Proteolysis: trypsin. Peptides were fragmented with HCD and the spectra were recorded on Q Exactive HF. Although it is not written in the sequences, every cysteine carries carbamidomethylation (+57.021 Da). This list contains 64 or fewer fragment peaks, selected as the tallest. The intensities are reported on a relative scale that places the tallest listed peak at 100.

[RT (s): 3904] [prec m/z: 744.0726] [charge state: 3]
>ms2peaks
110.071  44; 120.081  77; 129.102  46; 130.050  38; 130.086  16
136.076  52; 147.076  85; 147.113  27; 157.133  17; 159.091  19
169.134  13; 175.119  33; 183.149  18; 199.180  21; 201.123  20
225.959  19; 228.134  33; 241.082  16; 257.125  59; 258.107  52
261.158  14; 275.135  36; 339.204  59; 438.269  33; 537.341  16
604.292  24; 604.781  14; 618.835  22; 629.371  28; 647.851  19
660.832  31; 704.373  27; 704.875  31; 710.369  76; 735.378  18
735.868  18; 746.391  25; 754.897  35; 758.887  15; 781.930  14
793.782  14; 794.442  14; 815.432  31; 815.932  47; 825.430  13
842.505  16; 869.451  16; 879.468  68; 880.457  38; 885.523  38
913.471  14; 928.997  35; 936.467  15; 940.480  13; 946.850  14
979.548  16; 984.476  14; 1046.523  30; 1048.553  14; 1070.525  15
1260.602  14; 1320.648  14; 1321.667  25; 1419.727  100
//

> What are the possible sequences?
ILFLHSEDDHLVPIQVVQQ
Probability correct: 90%
Runners-up: nothing close

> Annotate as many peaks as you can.
110.071	imm. H
120.081	imm. F
130.050	y1-NH3
147.076	y1
199.180	a2
228.134	int QV
257.125	y2-H2O
258.107	y2-NH3
261.158	int LF
275.135	y2
339.204	int PIQ
438.269	int VPIQ
537.341	int PIQVV
604.292	b10++
660.832	b11++
710.369	b12++
758.887	b13++
794.442	y7-NH3
815.432	b14++
815.932	b14++ M+1
879.468	b15++
928.997	b16++
1070.525	b9
1320.648	b11
1419.727	b12

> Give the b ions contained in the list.
b9, b10, b11, b12, b13, b14, b15 and b16.

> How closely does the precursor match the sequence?
The calculated m/z comes out at 744.0671, for an error of +7.4 ppm.

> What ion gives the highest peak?
The peak at m/z 1419.727 is the ion b12, which here means the first 12 residues (ILFLHSEDDHLV), charge 1+.

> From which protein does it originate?
Uncharacterized protein (F2P81_019962, A0A6A4S7Z8), residues 153 to 171; it is shared, with other genes numbering 1.